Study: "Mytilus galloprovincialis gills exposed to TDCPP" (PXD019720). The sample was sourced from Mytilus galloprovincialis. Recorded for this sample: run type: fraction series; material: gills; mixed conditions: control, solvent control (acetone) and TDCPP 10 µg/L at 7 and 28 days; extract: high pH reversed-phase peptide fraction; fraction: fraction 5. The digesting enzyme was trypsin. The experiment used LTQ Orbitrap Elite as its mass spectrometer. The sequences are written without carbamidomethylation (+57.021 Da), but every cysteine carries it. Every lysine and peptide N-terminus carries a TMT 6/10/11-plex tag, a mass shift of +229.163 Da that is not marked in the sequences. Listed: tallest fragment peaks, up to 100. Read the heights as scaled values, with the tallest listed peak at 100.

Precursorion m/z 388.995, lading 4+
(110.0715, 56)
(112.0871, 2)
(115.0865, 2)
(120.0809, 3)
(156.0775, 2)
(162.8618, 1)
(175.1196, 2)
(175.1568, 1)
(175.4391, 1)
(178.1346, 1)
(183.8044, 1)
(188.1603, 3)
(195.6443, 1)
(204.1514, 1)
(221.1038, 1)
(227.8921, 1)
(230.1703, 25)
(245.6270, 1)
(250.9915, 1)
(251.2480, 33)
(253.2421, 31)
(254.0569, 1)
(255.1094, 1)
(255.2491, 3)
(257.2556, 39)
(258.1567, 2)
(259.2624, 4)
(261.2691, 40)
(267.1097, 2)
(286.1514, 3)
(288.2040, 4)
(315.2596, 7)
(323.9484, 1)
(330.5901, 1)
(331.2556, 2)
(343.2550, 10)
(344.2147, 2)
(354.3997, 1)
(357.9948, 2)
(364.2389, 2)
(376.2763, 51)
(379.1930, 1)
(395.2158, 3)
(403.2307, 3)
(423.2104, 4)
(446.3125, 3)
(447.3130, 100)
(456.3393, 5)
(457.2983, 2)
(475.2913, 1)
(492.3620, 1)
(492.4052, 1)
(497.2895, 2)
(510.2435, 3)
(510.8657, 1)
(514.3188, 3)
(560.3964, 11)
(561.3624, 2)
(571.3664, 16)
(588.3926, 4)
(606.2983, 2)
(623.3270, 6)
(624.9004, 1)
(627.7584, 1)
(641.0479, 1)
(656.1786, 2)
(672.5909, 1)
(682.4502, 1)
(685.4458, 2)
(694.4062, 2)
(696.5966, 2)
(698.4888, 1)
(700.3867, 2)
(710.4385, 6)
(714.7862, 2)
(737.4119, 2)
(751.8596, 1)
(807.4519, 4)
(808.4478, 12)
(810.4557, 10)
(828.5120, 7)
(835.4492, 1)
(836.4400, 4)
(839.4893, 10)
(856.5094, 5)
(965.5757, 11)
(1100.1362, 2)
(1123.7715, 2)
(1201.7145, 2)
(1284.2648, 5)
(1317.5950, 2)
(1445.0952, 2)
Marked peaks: {"376.2763": "y1 +K", "447.3130": "y2 +A", "560.3964": "y3 +I", "343.2550": "b1 +L", "456.3393": "b2 +L", "571.3664": "b3 +D", "364.2389": "b4^2 +R", "856.5094": "b5 +E", "497.2895": "b6^2 +H", "965.5757": "y6-17", "710.4385": "b4-17", "839.4893": "b5-17", "315.2596": "a1", "828.5120": "a5", "258.1567": "int. RE-28", "267.1097": "int. EH", "286.1514": "int. RE", "423.2104": "int. REH", "110.0715": "Imm-H", "112.0871": "Imm-R-17", "230.1703": "intact tag"}
Potential peptides:
1. LLDREHIAK (99%)
Mods: only the fixed ones
Chemical formula: C64[13C]8H123N17[15N]2O18
Neutral mass: 1551.951 Da
Order not shown by the fragments: none